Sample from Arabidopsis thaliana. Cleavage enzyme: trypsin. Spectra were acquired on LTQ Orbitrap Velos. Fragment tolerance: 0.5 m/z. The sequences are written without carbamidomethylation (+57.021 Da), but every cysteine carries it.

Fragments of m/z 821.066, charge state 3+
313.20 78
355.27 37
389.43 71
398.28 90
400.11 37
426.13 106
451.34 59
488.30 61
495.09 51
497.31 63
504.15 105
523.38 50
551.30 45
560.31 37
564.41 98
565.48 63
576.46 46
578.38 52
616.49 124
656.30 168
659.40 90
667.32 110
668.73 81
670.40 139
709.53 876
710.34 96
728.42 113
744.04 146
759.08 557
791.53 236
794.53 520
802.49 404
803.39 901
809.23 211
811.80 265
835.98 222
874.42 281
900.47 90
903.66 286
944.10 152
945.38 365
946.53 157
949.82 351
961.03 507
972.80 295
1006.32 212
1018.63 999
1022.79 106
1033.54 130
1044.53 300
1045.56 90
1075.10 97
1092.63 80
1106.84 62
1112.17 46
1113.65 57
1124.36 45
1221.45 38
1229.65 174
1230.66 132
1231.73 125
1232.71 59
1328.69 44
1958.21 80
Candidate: (-17.03)-QSNLDDFAAVDM(+15.99)HNINLIYLR
Reliability: 0.99
Mods: cyclisation to pyroglutamate on the N-terminus and oxidation on M12
Formula: C108H165N29O35S
Monoisotopic mass: 2460.1744 Da
Matched intensity: 65%
Bonds covered: 13 of 20
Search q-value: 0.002
Measured neutral mass: 2460.176 Da
Order not shown by the fragments: Q1-N3, D11-M12, N14-I15, N16-L17, Y19-R21
Peak labels: 451.34 = y_3, 564.41 = y_4, 791.53 = y_6, 1018.63 = y_8, 578.38 = y_9(2+), 709.53 = y_11(2+), 759.08 = y_12(2+), 794.53 = y_13(2+), 903.66 = y_15(2+), 961.03 = y_16(2+), 1075.10 = y_18(2+), 313.20 = b_3, 426.13 = b_4, 656.30 = b_6, 803.39 = b_7, 874.42 = b_8, 945.38 = b_9, 1044.53 = b_10, 835.98 = b_15(2+), 949.82 = b_17(2+), 1006.32 = b_18(2+), 659.40 = y_5-H2O, 398.28 = a_4, 946.53 = b_9 13C, 1045.56 = b_10 13C